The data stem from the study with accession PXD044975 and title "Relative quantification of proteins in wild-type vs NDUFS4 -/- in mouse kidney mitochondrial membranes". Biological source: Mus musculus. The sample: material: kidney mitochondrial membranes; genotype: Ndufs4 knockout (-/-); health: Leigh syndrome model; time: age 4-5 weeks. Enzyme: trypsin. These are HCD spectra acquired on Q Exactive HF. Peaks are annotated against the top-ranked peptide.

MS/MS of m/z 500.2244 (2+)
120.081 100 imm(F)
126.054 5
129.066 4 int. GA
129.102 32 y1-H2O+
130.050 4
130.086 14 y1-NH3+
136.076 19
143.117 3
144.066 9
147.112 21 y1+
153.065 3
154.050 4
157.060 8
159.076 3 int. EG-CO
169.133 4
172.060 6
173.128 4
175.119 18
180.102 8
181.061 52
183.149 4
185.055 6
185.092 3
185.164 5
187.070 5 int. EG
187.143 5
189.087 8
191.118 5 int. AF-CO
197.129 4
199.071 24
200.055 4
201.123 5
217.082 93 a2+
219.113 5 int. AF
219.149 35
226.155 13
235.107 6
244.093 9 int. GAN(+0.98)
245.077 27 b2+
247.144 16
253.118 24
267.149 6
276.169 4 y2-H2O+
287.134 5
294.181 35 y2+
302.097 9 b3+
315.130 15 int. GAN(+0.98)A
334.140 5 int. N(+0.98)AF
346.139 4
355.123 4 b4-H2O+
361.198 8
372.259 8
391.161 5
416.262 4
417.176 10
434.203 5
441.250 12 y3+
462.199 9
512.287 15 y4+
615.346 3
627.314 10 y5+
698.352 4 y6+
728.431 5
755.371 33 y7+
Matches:
1. DEGAN(+0.98)AFFK (0.99)
PTMs: deamidation on N5 | Chemical formula: C45H62N10O16 | Precursor error: -0.3 ppm | Explained intensity: 55% | Bond coverage: 7 of 8 | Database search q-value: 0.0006 | Order not shown by the fragments: D1-E2